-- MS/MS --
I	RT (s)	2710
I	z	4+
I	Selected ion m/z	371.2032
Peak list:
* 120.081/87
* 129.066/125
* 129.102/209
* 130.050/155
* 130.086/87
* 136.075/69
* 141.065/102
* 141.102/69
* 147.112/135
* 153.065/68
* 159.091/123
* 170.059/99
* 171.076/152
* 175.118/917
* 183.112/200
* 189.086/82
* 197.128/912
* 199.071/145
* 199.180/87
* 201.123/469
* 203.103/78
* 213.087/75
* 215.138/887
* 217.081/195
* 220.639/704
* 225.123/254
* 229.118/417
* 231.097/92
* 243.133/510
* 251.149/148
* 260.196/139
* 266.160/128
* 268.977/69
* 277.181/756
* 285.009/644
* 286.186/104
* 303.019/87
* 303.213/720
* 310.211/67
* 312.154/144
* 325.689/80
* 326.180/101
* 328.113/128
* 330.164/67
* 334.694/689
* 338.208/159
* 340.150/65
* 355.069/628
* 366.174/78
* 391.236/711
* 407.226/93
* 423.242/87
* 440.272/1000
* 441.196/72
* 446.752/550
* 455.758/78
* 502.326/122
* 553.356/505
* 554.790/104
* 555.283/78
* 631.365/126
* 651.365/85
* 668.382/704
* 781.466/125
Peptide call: ELLDTELDLHKR (99%)
Modified residues: none | Molecular formula: C64H108N18O22 | Theoretical neutral mass: 1480.7886 Da | Mass error: -3.3 ppm | Explained intensity: 70% | Bonds covered: 8 of 11 | Protein: RNA-binding protein 27 (Rbm27, Q5SFM8) | Residues: 902-913 | Observed mass: 1480.784 Da | Residues whose order the peaks leave open: E1-L2, L3-T5
Annotated peaks:
- y1, 175.118
- internal DT-CO, 189.086
- internal DT-H2O, 199.071
- internal LD-CO, 201.123
- internal TE-CO, 203.103
- internal TE-H2O, 213.087
- a2, 215.138
- internal DT, 217.081
- y3 2+, 220.639
- b2-H2O, 225.123
- internal LD, 229.118
- internal TE, 231.097
- b2, 243.133
- internal LH, 251.149
- internal HK, 266.160
- y4 2+, 277.181
- y2-NH3, 286.186
- y2, 303.213
- internal LDT-H2O, 312.154
- y5-H2O 2+, 325.689
- y5-NH3 2+, 326.180
- internal LDT, 330.164
- y5 2+, 334.694
- b3-H2O, 338.208
- internal DLH, 366.174
- y6 2+, 391.236
- y3-NH3, 423.242
- y3, 440.272
- y7-H2O 2+, 446.752
- y7 2+, 455.758
- y4, 553.356
- y9-H2O 2+, 554.790
- y9-NH3 2+, 555.283
- y5, 668.382
- y6, 781.466

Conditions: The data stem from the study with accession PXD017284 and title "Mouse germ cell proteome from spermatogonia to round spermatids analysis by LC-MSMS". The sample originates from Mus musculus. Sample details: material: male germ cells; time: round spermatids; fraction: fraction 1. Cleavage enzyme: trypsin. The spectra come from Q Exactive HF, and fragmentation was by HCD.